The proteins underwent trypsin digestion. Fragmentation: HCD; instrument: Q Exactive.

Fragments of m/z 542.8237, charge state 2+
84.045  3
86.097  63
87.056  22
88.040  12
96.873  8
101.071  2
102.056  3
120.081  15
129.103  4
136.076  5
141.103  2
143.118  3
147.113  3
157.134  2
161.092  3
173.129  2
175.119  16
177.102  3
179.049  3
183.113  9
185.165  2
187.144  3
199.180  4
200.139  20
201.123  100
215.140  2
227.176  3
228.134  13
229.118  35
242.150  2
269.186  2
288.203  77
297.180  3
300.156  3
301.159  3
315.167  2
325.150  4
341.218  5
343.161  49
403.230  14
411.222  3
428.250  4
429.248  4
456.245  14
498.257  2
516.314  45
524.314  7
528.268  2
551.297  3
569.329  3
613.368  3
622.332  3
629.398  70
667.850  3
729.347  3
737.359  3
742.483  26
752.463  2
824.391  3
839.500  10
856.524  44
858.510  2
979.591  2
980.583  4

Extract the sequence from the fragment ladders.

The precursor ion at m/z 542.8237 carries charge 2+, so its neutral mass is 1083.633 Da.

The y ladder begins at 19.018 (water plus a proton) and is read from the C-terminus:
y1 175.119: +156.101 = R
y2 288.203: +113.084 = L/I
y3 403.230: +115.027 = D
y4 516.314: +113.084 = L/I
y5 629.398: +113.084 = L/I
y6 742.483: +113.085 = L/I
y7 856.524: +114.041 = N
How far from the last y ion to MH+? 228.12 = perhaps D + L/I, or E + V (order unknown)

b series (read from the N-terminus; start 1.007, a proton):
b2 229.118: +228.111 = perhaps D + L/I, or E + V, or M + P (order unknown)
b3 343.161: +114.043 = N
b4 456.245: +113.084 = L/I
b5 569.329: +113.084 = L/I

Putting the steps together: [228.111 Da]NLLLDLR. This is not a full sequence. L = Leu or Ile.

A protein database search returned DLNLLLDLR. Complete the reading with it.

228.111 Da is DL, whose residues add up to 228.111.
Peptide mass: 1083.629 Da (calculated).

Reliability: near certain, 99%
Annotation: Imm-L/I (86.097), Imm-N (87.056), a1 (88.040), y1 (175.119), internal-LL-CO (199.180), internal-LN-CO (200.139), a2 (201.123), internal-LL (227.176), internal-LN (228.134), b2 (229.118), y2 (288.203), a3 (315.167), b3-H2O (325.150), internal-LNL (341.218), b3 (343.161), y3 (403.230), a4 (428.250), b4 (456.245), y4 (516.314), b5 (569.329), y5 (629.398), y6 (742.483), y7-NH3 (839.500), y7 (856.524)